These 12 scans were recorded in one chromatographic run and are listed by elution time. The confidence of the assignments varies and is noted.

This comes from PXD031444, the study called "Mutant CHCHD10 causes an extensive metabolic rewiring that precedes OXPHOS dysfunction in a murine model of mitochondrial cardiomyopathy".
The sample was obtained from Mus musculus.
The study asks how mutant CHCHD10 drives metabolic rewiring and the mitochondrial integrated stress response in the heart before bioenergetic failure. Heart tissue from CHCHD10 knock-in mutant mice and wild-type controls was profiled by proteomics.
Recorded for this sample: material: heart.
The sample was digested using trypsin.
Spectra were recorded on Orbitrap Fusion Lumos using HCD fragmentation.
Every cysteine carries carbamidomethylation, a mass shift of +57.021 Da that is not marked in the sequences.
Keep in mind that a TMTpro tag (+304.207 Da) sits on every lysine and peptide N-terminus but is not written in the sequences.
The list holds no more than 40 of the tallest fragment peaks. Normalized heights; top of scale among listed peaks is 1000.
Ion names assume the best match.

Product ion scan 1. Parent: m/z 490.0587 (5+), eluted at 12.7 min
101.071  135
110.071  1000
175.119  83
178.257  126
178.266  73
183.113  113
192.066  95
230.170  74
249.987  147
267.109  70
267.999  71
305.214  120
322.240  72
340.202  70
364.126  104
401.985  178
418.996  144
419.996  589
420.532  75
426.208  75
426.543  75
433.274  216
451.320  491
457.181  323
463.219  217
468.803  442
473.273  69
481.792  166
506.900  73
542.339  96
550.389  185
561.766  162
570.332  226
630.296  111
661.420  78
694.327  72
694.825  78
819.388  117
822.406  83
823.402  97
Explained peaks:
y1: 451.320
y2: 550.389
b1: 433.274
b2: 570.332
b7++: 561.766
b8++: 630.296
b8+++: 420.532
b9++: 694.327
b9+++: 463.219
b10+++: 506.900
y3-NH3: 661.420
a2: 542.339
int. HE: 267.109
Imm-Q: 101.071
Imm-H: 110.071
intact tag: 305.214
b9++ M+1: 694.825
Candidate: QHHEDGNHQMLHQVK
Estimated confidence: 99%
Backbone bonds with an ion: 8 of 14; Observed mass: 2445.257 Da

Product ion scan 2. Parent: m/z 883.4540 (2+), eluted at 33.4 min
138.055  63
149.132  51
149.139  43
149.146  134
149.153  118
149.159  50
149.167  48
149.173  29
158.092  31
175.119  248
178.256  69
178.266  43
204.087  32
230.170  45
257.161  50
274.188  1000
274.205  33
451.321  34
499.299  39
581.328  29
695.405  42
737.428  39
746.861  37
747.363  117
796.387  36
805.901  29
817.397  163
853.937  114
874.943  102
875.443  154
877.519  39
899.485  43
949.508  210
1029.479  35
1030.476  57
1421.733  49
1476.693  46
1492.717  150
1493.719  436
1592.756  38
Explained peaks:
y1: 175.119
y2: 274.188
y7: 817.397
y9: 1029.479
b2: 581.328
b3: 737.428
b5: 949.508
b10: 1492.717
b10++: 746.861
y1-NH3: 158.092
y2-NH3: 257.161
precursor-NH3++: 874.943
precursor-NH3++ M+1: 875.443
Candidate: FERPDGSHFDVR
Estimated confidence: 90%
Backbone bonds with an ion: 5 of 11; Observed mass: 1764.893 Da

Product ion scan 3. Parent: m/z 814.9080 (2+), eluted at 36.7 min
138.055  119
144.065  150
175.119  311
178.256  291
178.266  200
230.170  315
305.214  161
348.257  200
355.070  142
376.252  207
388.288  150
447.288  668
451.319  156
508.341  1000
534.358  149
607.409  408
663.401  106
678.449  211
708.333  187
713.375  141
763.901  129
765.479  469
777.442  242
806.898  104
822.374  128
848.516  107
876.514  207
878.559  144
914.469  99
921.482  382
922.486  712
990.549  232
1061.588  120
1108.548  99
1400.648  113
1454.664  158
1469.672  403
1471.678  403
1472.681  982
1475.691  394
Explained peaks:
y1: 175.119
y8: 921.482
b4: 708.333
b5: 822.374
intact tag: 305.214
Candidate: GCADNMTLTVSR
Estimated confidence: 90%
Backbone bonds with an ion: 3 of 11; Observed mass: 1627.801 Da

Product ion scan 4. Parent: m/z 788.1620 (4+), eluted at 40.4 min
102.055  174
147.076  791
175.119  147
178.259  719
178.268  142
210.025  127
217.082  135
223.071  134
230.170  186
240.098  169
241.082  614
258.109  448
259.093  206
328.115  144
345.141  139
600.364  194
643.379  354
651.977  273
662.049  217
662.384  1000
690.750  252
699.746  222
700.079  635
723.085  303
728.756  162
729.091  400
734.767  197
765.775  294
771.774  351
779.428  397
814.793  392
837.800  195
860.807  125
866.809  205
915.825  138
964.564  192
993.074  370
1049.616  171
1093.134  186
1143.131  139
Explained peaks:
y1: 147.076
b7+++: 600.364
b8++: 964.564
b8+++: 643.379
b9++: 993.074
b9+++: 662.384
b10++: 1049.616
b10+++: 700.079
b11++: 1093.134
b11+++: 729.091
b12+++: 771.774
b13+++: 814.793
b16+++: 915.825
y2-H2O: 258.109
y2-NH3: 259.093
int. ES: 217.082
int. SQE: 345.141
Imm-E: 102.055
Candidate: KLEKEEEEGISQESSEEEQ
Estimated confidence: 99%
Backbone bonds with an ion: 9 of 18; Observed mass: 3148.619 Da

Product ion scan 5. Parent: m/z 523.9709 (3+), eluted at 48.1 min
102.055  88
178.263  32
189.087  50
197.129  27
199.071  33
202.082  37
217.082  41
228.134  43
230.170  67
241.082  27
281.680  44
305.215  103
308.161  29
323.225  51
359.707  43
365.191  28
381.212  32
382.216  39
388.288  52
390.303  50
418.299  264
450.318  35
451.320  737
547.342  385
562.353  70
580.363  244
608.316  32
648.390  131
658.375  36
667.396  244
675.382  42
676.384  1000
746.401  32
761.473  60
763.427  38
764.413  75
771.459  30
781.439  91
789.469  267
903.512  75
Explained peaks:
y1: 451.320
y2: 580.363
y3: 667.396
y4: 781.439
b1: 418.299
b2: 547.342
b3: 676.384
b4: 789.469
b5: 903.512
y2-H2O: 562.353
y2-H2O++: 281.680
y4-H2O: 763.427
y4-NH3: 764.413
y4-H2O++: 382.216
b3-H2O: 658.375
b4-H2O: 771.459
a1: 390.303
a3: 648.390
a4: 761.473
int. SE-CO: 189.087
int. SE-H2O: 199.071
int. NS: 202.082
int. SE: 217.082
int. LN: 228.134
Imm-E: 102.055
intact tag: 305.215
Candidate: LEELNSEK
Estimated confidence: 99%
Backbone bonds with an ion: 7 of 7; Observed mass: 1568.891 Da

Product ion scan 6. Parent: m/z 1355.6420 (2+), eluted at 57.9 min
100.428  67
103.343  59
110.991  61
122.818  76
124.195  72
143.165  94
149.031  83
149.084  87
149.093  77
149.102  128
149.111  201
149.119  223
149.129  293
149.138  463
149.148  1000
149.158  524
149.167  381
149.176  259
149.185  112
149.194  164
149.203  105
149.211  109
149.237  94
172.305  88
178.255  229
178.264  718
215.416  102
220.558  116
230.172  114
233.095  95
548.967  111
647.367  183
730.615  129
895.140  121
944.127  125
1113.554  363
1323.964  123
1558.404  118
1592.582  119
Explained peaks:
y6: 1113.554
b4: 647.367
Candidate: GDAVCTGSGWSSQPFCEEK
Estimated confidence: 60%
Runners-up: something else (40%)
Observed mass: 2709.269 Da

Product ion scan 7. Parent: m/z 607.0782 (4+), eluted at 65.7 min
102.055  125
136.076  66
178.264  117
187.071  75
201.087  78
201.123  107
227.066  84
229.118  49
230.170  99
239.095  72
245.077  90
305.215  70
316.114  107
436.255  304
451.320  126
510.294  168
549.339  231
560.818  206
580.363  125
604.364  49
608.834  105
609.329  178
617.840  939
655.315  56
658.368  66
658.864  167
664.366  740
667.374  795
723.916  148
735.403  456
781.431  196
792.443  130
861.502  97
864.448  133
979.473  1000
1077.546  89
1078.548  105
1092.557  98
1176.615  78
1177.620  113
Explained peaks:
y1: 451.320
y2: 580.363
y4: 792.443
y6++: 510.294
y7++: 560.818
y8++: 617.840
y9++: 667.374
y10++: 723.916
y11++: 781.431
b1: 436.255
b2: 549.339
b3: 664.366
b4: 735.403
b5: 864.448
b6: 979.473
b7: 1092.557
y8-H2O++: 608.834
y8-NH3++: 609.329
y9-H2O++: 658.368
y9-NH3++: 658.864
int. DA: 187.071
int. AE: 201.087
int. LD-CO: 201.123
int. ED-H2O: 227.066
int. LD: 229.118
int. ED: 245.077
int. DAE: 316.114
Imm-E: 102.055
intact tag: 305.215
Candidate: MLDAEDIVNTARPDEK
Estimated confidence: 99%
Backbone bonds with an ion: 13 of 15; Observed mass: 2424.284 Da

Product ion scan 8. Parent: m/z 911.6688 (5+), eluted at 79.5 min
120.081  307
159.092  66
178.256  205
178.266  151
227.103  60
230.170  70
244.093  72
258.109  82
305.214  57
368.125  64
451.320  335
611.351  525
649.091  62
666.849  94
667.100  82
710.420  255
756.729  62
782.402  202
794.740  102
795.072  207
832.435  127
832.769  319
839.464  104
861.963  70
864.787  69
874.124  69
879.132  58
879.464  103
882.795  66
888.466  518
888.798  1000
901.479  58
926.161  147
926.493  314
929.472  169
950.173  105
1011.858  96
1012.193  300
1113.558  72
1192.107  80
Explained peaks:
y1: 451.320
y2: 611.351
y3: 710.420
y4: 839.464
int. AAD: 258.109
Imm-F: 120.081
intact tag: 305.214
Candidate: KAHCLSEVEHDTM(+15.99)PADLPAIAADFVEDQEVCK
Estimated confidence: 60%
Runners-up: something else (40%)
Observed mass: 4553.308 Da

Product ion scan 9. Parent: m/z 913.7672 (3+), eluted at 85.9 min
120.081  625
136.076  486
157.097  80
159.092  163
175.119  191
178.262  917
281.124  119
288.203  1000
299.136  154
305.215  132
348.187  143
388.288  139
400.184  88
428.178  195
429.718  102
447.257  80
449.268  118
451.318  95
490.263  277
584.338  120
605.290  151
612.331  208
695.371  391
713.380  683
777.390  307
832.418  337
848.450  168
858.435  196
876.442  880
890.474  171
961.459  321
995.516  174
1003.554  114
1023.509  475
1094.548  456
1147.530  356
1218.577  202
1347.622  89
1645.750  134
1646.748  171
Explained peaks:
y1: 175.119
y2: 288.203
y4: 490.263
y5: 605.290
y7: 832.418
y8: 961.459
y9: 1147.530
y10: 1218.577
y11: 1347.622
y14: 1645.750
b2: 449.268
b3: 612.331
b4: 713.380
b5: 876.442
b6: 1023.509
b7: 1094.548
b4-H2O: 695.371
b5-H2O: 858.435
a3: 584.338
a5: 848.450
a6: 995.516
int. PSN-H2O: 281.124
int. PSN: 299.136
int. PSNE: 428.178
Imm-F: 120.081
Imm-Y: 136.076
Imm-W: 159.092
intact tag: 305.215
y14 M+1: 1646.748
Candidate: GSYTYFAPSNEAWENLDSDIR
Estimated confidence: 99%
Backbone bonds with an ion: 15 of 20; Observed mass: 2738.280 Da

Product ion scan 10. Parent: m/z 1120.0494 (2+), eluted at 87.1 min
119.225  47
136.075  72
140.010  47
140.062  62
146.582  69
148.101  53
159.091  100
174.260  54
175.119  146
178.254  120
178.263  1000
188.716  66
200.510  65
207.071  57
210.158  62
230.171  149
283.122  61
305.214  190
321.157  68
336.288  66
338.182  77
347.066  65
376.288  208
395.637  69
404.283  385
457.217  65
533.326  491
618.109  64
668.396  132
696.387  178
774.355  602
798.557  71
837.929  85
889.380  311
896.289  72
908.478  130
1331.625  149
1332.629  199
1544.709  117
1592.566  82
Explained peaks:
y1: 175.119
y2: 338.182
y5: 774.355
y6: 889.380
y10: 1331.625
b1: 404.283
b2: 533.326
b3: 696.387
y2-NH3: 321.157
a1: 376.288
a3: 668.396
Imm-Y: 136.075
Imm-W: 159.091
intact tag: 305.214
y10 M+1: 1332.629
Candidate: VEYPDLTIDDSYWYR
Estimated confidence: 99%
Backbone bonds with an ion: 8 of 14; Observed mass: 2238.084 Da

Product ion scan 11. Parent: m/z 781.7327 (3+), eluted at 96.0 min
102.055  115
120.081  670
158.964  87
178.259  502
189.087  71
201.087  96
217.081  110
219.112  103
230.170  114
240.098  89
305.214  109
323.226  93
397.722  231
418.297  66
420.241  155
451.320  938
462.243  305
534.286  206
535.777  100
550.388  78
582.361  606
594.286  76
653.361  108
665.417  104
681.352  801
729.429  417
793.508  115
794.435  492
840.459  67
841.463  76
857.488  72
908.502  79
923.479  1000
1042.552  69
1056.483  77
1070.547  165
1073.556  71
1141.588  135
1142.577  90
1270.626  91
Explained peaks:
y1: 451.320
y2: 582.361
y3: 729.429
y4: 857.488
y6: 1073.556
b1: 420.241
b2: 534.286
b3: 681.352
b4: 794.435
b5: 923.479
b6: 1070.547
b7: 1141.588
b8: 1270.626
y4-NH3: 840.459
a3: 653.361
a6: 1042.552
int. ES-CO: 189.087
int. AE: 201.087
int. ES: 217.081
int. FA: 219.112
Imm-E: 102.055
Imm-F: 120.081
intact tag: 305.214
Candidate: DNFIEFAESEQFMK
Estimated confidence: 99%
Backbone bonds with an ion: 12 of 13; Observed mass: 2342.176 Da

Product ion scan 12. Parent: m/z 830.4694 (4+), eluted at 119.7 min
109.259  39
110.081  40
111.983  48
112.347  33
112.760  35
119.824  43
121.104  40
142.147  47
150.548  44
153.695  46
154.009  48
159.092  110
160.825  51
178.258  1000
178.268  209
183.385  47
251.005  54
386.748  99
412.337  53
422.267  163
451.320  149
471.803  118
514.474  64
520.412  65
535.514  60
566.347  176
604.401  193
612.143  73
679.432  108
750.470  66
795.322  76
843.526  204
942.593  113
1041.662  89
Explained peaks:
y1: 451.320
y2: 566.347
y3: 679.432
y4: 750.470
b3: 604.401
b6: 843.526
b7: 942.593
b8: 1041.662
Imm-W: 159.092
Candidate: SLVPAAVVWLSYGVSSSYVLADAIDK
Estimated confidence: 90%
Backbone bonds with an ion: 8 of 25; Observed mass: 3317.848 Da